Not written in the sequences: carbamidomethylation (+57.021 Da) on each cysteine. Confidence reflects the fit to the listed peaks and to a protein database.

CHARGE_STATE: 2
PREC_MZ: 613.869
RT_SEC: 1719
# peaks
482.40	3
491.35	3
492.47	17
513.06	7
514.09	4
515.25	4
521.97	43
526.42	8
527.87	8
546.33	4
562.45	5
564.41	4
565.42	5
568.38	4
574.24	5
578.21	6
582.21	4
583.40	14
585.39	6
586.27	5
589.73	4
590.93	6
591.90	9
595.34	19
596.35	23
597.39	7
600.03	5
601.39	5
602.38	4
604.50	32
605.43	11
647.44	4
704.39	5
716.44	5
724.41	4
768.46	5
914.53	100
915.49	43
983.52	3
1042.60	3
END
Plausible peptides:
  AIKPLGGVNMVK, 0.99
Formula: C55H99N15O14S; Share of listed intensity explained: 52%; Bonds covered: 5 of 11; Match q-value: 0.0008; Measured neutral mass: 1225.723 Da
Matched peaks: y4 = 491.35, y10^2 = 521.97, b6-H2O = 562.45, prec-H2O^2 = 604.50, y6 = 647.44, y7 = 704.39, y9 = 914.53, y9 13C = 915.49, y10 = 1042.60

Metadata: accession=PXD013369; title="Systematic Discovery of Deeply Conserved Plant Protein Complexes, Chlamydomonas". This one is from Chlamydomonas reinhardtii. Native lysis (liquid N2 grinding, freeze-thaw, NP40 buffer, sonication) or CelLytic PN nuclear extraction; SEC (BioSep-SEC-s4000) or mixed-bed ion exchange (PolyWAX-PolyWAX-PolyCAT); trypsin digestion (SP3 or in solution); C18 desalting; 75 min topspeed CID LC-MS/MS on Orbitrap Fusion or Fusion Lumos. Experimental condition: run type: fraction series; material: whole cells; fraction: 50. Enzymatic digestion was performed using trypsin. Method used for fragmentation: CID. Low-resolution MS/MS; allow 0.5 m/z on fragment masses.